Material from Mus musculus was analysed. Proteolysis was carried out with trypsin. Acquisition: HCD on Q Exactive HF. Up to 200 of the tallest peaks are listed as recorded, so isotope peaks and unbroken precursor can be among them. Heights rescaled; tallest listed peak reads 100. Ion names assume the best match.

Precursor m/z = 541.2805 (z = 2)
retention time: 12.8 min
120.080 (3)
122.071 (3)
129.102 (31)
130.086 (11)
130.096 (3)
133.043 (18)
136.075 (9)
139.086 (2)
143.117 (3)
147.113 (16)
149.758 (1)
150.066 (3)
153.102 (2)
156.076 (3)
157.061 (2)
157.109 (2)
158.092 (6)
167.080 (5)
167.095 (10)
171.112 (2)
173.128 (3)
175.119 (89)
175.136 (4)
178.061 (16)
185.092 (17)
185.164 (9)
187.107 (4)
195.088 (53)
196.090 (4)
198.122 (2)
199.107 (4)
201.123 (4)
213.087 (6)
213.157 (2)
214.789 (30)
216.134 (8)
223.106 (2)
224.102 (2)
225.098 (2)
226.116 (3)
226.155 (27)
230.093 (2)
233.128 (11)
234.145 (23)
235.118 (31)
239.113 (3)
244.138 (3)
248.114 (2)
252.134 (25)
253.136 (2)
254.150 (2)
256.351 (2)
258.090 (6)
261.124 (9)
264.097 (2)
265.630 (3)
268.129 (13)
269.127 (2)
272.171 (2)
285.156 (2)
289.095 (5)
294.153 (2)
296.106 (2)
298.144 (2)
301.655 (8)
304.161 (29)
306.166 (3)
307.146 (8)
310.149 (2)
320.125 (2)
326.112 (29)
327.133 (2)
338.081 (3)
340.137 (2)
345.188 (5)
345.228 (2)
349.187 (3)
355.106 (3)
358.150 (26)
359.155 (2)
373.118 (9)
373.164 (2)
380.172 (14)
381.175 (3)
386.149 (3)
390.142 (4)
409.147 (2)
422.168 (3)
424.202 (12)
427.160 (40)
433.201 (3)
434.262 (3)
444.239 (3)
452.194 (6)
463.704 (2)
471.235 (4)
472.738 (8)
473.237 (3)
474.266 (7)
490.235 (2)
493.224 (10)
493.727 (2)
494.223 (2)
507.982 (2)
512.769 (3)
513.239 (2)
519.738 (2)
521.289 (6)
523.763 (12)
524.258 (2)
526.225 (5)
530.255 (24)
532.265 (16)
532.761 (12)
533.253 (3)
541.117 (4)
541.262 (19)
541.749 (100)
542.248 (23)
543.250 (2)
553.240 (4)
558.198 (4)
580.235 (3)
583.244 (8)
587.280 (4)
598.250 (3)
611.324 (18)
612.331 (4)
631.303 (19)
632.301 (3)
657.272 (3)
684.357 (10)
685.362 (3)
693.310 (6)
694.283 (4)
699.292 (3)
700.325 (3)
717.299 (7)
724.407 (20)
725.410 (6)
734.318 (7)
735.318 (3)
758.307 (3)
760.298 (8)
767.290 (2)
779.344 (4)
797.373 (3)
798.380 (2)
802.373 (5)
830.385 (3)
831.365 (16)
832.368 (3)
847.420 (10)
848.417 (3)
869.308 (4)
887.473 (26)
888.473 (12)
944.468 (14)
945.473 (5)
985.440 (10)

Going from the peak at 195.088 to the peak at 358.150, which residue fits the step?
The peaks are 163.062 apart, matching tyrosine (Y) with residue mass 163.063.

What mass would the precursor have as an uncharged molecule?
1080.546 Da [(m/z − 1.00728) × 2].

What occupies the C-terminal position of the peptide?
Arginine, i.e. R.

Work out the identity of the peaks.
175.12 [y1]; 474.27 [y4]; 611.32 [y5]; 306.17 [y5++]; 724.41 [y6]; 887.47 [y7]; 444.24 [y7++]; 512.77 [y8++]; 195.09 [b2]; 358.15 [b3]; 471.24 [b4]; 157.11 [y1-H2O]; 158.09 [y1-NH3]; 340.14 [b3-H2O]; 167.10 [a2]; 136.08 [immonium Y]; 196.09 [b2 13C]; 359.16 [b3 13C]; 612.33 [y5 13C]; 725.41 [y6 13C]; 888.47 [y7 13C]

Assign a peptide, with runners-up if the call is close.
GHYLHEVAR (99%)

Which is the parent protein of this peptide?
Albumin (Alb, P07724), residues 160 to 168.

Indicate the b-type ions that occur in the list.
b2, b3 and b4.

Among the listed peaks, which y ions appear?
y1, y4, y5, y6, y7 and y8.